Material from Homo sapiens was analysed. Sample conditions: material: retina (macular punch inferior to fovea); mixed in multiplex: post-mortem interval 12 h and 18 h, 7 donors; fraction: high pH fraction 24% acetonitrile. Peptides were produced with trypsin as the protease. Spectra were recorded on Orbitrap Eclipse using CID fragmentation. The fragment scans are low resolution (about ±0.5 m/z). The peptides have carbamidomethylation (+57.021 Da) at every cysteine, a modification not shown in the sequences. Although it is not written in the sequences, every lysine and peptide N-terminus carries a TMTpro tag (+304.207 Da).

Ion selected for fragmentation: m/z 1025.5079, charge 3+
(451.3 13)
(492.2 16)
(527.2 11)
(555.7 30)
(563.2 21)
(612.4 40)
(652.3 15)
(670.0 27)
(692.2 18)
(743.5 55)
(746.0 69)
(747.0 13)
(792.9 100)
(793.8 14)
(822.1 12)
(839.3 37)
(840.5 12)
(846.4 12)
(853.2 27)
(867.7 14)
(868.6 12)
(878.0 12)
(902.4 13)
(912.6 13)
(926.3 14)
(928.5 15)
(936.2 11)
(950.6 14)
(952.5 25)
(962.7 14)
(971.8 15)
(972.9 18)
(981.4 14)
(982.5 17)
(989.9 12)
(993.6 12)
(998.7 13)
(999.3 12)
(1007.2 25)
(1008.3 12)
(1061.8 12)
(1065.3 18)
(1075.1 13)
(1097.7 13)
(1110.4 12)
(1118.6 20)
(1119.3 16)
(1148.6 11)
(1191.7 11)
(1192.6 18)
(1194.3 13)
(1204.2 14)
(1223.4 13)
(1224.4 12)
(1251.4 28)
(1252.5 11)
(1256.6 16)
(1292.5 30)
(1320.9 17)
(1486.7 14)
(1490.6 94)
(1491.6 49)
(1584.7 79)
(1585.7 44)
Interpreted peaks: y4 at 492.2, y5 at 563.2, y6 at 692.2, y7 at 839.3, y8 at 952.5, y10 at 1194.3, y11 at 1251.4, y14 at 1490.6, y14(2+) at 746.0, y17(2+) at 926.3, b6 at 853.2, b7 at 982.5, b9 at 1110.4, b10 at 1223.4, b10(2+) at 612.4, b12(2+) at 743.5, b13 at 1584.7, b13(2+) at 792.9, b16(2+) at 912.6, b20(2+) at 1118.6, b21(2+) at 1192.6, b22(2+) at 1256.6, b23(2+) at 1292.5, b24(2+) at 1320.9, y7 M+1 at 840.5, b10 M+1 at 1224.4, y11 M+1 at 1252.5, y14 M+1 at 1491.6, b13 M+1 at 1585.7
Top hit: TMSGTAEAGLDFVPAAGELLFEAGEMR
Confidence: 99%
Competing matches: none close
Modified residues: only the fixed ones
Theoretical neutral mass: 3073.5061 Da
Cleavages seen: 14 of 26
Protein match: Adhesion G-protein coupled receptor V1 (ADGRV1, Q8WXG9)
Protein positions: 4304-4330
Protein's organism: Homo sapiens
Neutral mass: 3073.502 Da